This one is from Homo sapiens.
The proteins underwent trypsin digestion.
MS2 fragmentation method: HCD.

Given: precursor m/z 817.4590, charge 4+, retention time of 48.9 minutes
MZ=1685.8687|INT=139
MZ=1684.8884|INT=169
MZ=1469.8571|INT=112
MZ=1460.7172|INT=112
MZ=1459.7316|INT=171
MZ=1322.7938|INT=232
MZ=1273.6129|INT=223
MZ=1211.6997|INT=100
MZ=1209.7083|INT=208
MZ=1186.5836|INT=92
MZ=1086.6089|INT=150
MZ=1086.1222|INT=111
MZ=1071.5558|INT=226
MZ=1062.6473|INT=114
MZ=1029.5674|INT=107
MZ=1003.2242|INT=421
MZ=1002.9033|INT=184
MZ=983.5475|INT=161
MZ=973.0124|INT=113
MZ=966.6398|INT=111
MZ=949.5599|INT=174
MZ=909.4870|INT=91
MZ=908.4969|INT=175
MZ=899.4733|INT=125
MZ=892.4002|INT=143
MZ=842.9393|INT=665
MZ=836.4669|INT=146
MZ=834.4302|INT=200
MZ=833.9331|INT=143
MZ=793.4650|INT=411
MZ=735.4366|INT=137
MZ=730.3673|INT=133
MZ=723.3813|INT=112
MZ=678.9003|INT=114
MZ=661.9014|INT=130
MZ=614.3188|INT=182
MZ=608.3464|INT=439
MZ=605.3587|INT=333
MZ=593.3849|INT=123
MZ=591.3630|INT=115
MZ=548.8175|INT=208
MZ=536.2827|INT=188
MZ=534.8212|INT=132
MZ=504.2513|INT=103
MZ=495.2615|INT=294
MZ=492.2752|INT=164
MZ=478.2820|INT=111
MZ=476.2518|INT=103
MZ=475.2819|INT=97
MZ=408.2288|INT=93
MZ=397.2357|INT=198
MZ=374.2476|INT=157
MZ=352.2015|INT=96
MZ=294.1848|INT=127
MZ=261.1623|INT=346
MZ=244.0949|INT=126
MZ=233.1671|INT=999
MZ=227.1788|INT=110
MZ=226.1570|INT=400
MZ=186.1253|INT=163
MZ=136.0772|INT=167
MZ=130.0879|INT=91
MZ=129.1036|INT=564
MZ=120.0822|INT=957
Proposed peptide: IFGGEIKTHILLFLPKSVSDYDGKLSNFK
P(correct): 99%
Elemental formula: C154H240N36O42
Protein: Protein disulfide-isomerase (P4HB, P07237)
Observed mass: 3265.807 Da
Stretches of unproven order: I1-F2, G3-E5, I6-H9, P15-K16, S17-V18, G23-K24, F28-K29
Peaks accounted for:
- imm. F, 120.0822
- y1-H2O, 129.1036
- y1-NH3, 130.0879
- imm. Y, 136.0772
- internal-GK, 186.1253
- internal-PK, 226.1570
- internal-IL, 227.1788
- a2, 233.1671
- internal-GGE, 244.0949
- b2, 261.1623
- y2, 294.1848
- internal-THI, 352.2015
- internal-LLF, 374.2476
- y7^2+, 397.2357
- y3, 408.2288
- a5, 476.2518
- b9^2+, 492.2752
- y4, 495.2615
- b5, 504.2513
- y9^2+, 536.2827
- b10^2+, 548.8175
- b11^2+, 605.3587
- y5, 608.3464
- internal-PKSVSD, 614.3188
- b12^2+, 661.9014
- y13^2+, 730.3673
- b13^2+, 735.4366
- y7, 793.4650
- y15-H2O^2+, 833.9331
- y15-NH3^2+, 834.4302
- y15^2+, 842.9393
- y16^2+, 899.4733
- y8, 908.4969
- y17^2+, 973.0124
- b9, 983.5475
- y27^3+, 1002.9033
- y18^2+, 1029.5674
- y9, 1071.5558
- y10, 1186.5836
- b11, 1209.7083
- y11, 1273.6129
- b12, 1322.7938
- y13, 1459.7316
- b13, 1469.8571
- y15, 1684.8884